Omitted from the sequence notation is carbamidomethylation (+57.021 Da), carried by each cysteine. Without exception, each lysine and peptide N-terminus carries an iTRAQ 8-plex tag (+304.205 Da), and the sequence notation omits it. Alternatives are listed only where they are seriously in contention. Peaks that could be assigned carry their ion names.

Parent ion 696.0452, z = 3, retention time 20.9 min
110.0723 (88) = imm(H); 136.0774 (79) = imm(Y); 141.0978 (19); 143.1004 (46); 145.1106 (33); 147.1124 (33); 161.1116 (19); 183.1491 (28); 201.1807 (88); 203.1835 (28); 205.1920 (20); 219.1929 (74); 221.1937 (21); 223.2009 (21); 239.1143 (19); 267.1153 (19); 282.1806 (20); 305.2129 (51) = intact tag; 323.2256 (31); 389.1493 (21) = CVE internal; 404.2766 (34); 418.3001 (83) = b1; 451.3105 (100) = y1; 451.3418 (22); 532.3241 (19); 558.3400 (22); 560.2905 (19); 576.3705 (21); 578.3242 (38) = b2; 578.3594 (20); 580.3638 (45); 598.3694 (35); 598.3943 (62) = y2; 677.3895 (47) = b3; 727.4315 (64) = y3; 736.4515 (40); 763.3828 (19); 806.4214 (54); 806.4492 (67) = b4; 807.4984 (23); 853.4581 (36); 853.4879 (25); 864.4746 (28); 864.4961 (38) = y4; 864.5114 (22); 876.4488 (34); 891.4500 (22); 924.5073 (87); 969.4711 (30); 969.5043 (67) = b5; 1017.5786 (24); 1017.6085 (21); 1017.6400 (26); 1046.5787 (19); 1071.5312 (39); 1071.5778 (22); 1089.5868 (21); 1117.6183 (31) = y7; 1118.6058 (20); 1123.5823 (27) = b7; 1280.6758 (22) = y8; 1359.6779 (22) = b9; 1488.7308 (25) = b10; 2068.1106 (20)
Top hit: ICVEYPGVHEFK, 99%
Modified residues: only the fixed ones
Precursor mass error: -2.0 ppm
Matched intensity: 40%
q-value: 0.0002
Neutral mass: 2085.114 Da
Order not shown by the fragments: P6-G7

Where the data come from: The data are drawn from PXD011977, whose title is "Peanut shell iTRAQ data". The analysed material came from Arachis hypogaea. Recorded for this sample: run type: fraction series; material: shell; extract: high-pH reversed-phase peptide fraction; itraq channels: mixed treatment conditions. Digestion was done with trypsin. Instrument | TripleTOF 5600.